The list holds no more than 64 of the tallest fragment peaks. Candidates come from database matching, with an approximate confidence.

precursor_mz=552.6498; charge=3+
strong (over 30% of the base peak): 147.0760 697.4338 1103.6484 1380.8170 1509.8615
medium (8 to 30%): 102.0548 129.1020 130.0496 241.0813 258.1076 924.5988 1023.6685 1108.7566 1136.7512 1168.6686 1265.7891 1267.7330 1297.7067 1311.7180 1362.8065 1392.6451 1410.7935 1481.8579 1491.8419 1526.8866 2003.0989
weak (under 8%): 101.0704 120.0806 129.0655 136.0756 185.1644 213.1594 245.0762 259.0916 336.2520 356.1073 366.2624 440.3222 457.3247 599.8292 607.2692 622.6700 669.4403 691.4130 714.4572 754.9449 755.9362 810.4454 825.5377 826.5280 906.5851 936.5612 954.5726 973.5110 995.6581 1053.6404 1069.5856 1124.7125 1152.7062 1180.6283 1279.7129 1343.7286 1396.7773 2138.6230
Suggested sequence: AGSVRLIKVVIEDEQ (99%)
Modifications: none | Calculated monoisotopic mass: 1654.9254 Da | Bonds covered: 8 of 14 | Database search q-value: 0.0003 | From protein: Twinfilin actin binding protein 2 (TWF2, A0AAA9RYK0) | Species: Bos taurus | Observed mass: 1654.928 Da
Matched peaks: 101.07 (a2) | 102.05 (E immonium) | 129.07 (b2) | 130.05 (y1-NH3) | 147.08 (y1) | 185.16 (int VI-CO) | 213.16 (int VI) | 245.08 (int ED) | 258.11 (y2-H2O) | 259.09 (y2-NH3) | 440.32 (int IKVV) | 669.44 (a7) | 697.43 (b7) | 906.59 (b9-H2O) | 924.60 (b9) | 1023.67 (b10) | 1108.76 (a11) | 1136.75 (b11) | 1265.79 (b12) | 1362.81 (b13-H2O) | 1380.82 (b13) | 1481.86 (a14) | 1491.84 (b14-H2O) | 1509.86 (b14)

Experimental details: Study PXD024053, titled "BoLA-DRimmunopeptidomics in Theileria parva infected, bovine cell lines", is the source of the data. Source species: Bos taurus. Cell lysis, BoLA-I depletion then BoLA-DR immunoaffinity capture (ILA-21), acid elution, RP-HPLC fractionation with odd/even pooling; nanoLC-MS/MS on PepMap C18, HCD top20 on Orbitrap Fusion Lumos or Q Exactive HF-X. Keep in mind that nobody digested this sample with a protease before measuring it.